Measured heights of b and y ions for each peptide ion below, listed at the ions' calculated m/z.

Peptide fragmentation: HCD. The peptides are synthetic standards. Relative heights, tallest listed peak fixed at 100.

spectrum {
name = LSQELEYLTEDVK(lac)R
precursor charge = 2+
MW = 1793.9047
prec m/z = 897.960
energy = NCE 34
# ProductMz  Relative intensity  Ion
175.119  100  y1
201.123  96  b2
1095.568  89  y8
1224.611  81  y9
932.505  67  y7
819.421  60  y6
1337.695  37  y10
458.225  29  b4
1466.737  26  y11
474.303  22  y3
718.373  17  y5
329.182  16  b3
}

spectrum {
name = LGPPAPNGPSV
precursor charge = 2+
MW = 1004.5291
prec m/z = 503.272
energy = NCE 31
# ProductMz  Relative intensity  Ion
436.255  100  b5
570.288  89  y6
302.171  46  y3
118.086  29  y1
359.193  23  y4
171.113  17  b2
365.218  16  b4
473.235  15  y5
205.118  15  y2
268.166  13  b3
704.373  12  b8
533.308  12  b6
641.325  11  y7
738.378  10  y8
835.431  7  y9
647.351  6  b7
892.452  1  y10
}

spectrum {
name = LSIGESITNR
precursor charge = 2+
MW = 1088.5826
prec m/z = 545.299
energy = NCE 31
# ProductMz  Relative intensity  Ion
776.390  100  y7
590.326  35  y5
201.123  33  b2
175.119  27  y1
976.506  20  y9
889.474  20  y8
719.368  15  y6
503.294  12  y4
390.210  11  y3
371.229  10  b4
445.241  7  y8^2+
289.162  6  y2
500.271  5  b5
314.207  4  b3
295.666  1  y5^2+
360.188  1  y6^2+
}

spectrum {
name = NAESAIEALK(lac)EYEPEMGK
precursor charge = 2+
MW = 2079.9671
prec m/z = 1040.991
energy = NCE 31
# ProductMz  Relative intensity  Ion
561.270  100  y5
186.087  45  b2
315.130  26  b3
1182.535  26  y9
1366.656  25  y11
473.199  21  b5
402.162  21  b4
586.283  20  b6
335.175  20  y3
982.419  20  y8
1295.619  16  y10
1495.698  16  y12
204.134  15  y2
690.313  11  y6
715.326  9  b7
853.376  9  y7
899.447  9  b9
147.113  8  y1
1608.783  8  y13
1228.606  6  b11
464.217  5  y4
648.313  5  y10^2+
1766.852  4  y15
786.363  4  b8
939.427  3  b16^2+
748.353  1  y12^2+
840.413  1  y14^2+
}

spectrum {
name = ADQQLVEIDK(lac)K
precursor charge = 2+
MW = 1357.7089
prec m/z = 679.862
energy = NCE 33
# ProductMz  Relative intensity  Ion
347.229  100  y2
704.383  91  y5
803.451  87  y6
462.256  63  y3
147.113  53  y1
916.535  52  y7
575.340  40  y4
315.130  37  b3
187.071  31  b2
443.188  29  b4
556.273  23  b5
1044.594  19  y8
}

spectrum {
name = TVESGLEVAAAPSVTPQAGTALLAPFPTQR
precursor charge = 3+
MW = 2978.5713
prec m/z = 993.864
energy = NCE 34
# ProductMz  Relative intensity  Ion
745.399  100  y6
816.436  65  y7
929.520  34  y8
1567.859  28  y15
1042.604  24  y9
501.278  21  y4
1271.711  21  y12
1113.641  12  y10
1342.748  12  y13
716.346  9  b7
175.119  8  y1
201.123  7  b2
1214.689  7  y11
957.489  6  b10
815.415  6  b8
1028.526  6  b11
886.452  6  b9
587.304  5  b6
784.433  4  y15^2+
1668.907  4  y16
648.346  3  y5
330.166  3  b3
1470.806  3  y14
303.178  3  y2
1325.714  2  y27^2+
1253.687  2  y25^2+
1412.727  1  b15
474.219  1  b5
417.198  1  b4
373.203  1  y6^2+
1952.060  1  y19
404.225  1  y3
}

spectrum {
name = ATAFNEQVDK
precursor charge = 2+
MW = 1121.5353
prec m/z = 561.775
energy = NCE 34
# ProductMz  Relative intensity  Ion
950.458  100  y8
879.421  99  y7
732.352  96  y6
173.092  60  b2
262.140  33  y2
147.113  31  y1
618.309  28  y5
361.208  28  y3
489.267  24  y4
244.129  13  b3
440.214  8  y7^2+
1051.505  6  y9
976.437  5  b9
861.410  4  b8
526.256  2  y9^2+
}

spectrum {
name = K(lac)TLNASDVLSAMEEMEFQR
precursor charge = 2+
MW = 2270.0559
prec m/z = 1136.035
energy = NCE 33
# ProductMz  Relative intensity  Ion
1257.524  100  y10
1370.608  86  y11
1671.735  48  y14
1170.492  41  y9
1099.455  40  y8
302.171  39  b2
1469.676  37  y12
1584.703  29  y13
600.335  27  b5
175.119  27  y1
710.329  24  y5
968.414  23  y7
450.246  23  y3
839.372  21  y6
415.255  21  b3
1742.772  21  y15
1856.815  15  y16
579.289  13  y4
529.298  11  b4
303.178  9  y2
1969.899  9  y17
802.394  8  b7
901.463  5  b8
687.367  2  b6
652.332  1  b12^2+
}

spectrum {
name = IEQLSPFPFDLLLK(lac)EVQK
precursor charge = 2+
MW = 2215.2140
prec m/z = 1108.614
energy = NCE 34
# ProductMz  Relative intensity  Ion
371.193  100  b3
1401.799  68  y11
1645.920  60  y13
243.134  37  b2
703.398  37  y5
816.483  36  y6
1042.651  21  y8
1732.952  20  y14
929.567  20  y7
503.282  18  y4
1157.678  13  y9
374.240  12  y3
484.277  11  b4
571.309  11  b5
701.403  11  y11^2+
1548.867  9  y12
1304.746  8  y10
147.113  7  y1
275.171  7  y2
668.361  3  b6
1846.036  3  y15
774.937  3  y12^2+
866.980  2  y14^2+
}

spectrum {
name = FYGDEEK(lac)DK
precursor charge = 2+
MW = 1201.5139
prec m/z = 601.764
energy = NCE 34
# ProductMz  Relative intensity  Ion
892.389  100  y7
1055.453  26  y8
462.256  19  y3
720.341  16  y5
591.298  9  y4
311.139  8  b2
835.368  8  y6
262.140  7  y2
147.113  5  y1
528.230  2  y8^2+
368.160  1  b3
}

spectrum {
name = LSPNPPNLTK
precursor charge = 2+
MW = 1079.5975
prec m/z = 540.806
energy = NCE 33
# ProductMz  Relative intensity  Ion
669.393  100  y6
440.748  25  y8^2+
783.436  13  y7
147.113  11  y1
880.489  11  y8
572.340  10  y5
335.200  9  y6^2+
201.123  7  b2
248.160  4  y2
509.272  2  b5
475.287  2  y4
484.264  2  y9^2+
967.521  1  y9
392.222  1  y7^2+
298.176  1  b3
361.245  1  y3
412.219  1  b4
}

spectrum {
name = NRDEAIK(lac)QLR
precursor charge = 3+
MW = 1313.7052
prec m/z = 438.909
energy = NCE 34
# ProductMz  Relative intensity  Ion
616.378  100  y4
586.258  82  b5
515.221  70  b4
416.262  48  y3
175.119  36  y1
288.203  20  y2
729.462  20  y5
699.342  16  b6
386.178  11  b3
308.692  6  y4^2+
271.151  5  b2
899.458  2  b7
365.235  2  y5^2+
258.114  2  b4^2+
800.499  1  y6
}

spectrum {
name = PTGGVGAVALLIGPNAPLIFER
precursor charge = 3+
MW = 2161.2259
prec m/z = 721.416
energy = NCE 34
# ProductMz  Relative intensity  Ion
1113.605  100  y10
774.451  83  y6
1056.584  78  y9
710.383  55  b9
823.467  45  b10
1226.689  32  y11
639.346  27  b8
540.278  23  b7
845.488  22  y7
175.119  21  y1
959.531  19  y8
936.551  19  b11
451.230  16  y3
412.219  10  b5
528.795  9  y9^2+
564.314  9  y4
677.398  8  y5
304.162  6  y2
387.729  6  y6^2+
313.151  5  b4
1339.773  5  y12
469.241  4  b6
256.129  3  b3
199.108  3  b2
226.119  3  y3^2+
557.306  2  y10^2+
847.504  2  y16^2+
}

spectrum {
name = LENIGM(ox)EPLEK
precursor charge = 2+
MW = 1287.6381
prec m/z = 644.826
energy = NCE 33
# ProductMz  Relative intensity  Ion
819.392  100  y7
243.134  64  b2
486.292  63  y4
357.177  59  b3
1046.519  33  y9
147.113  29  y1
276.155  23  y2
932.476  21  y8
615.335  10  y5
389.239  10  y3
762.370  9  y6
1175.561  7  y10
}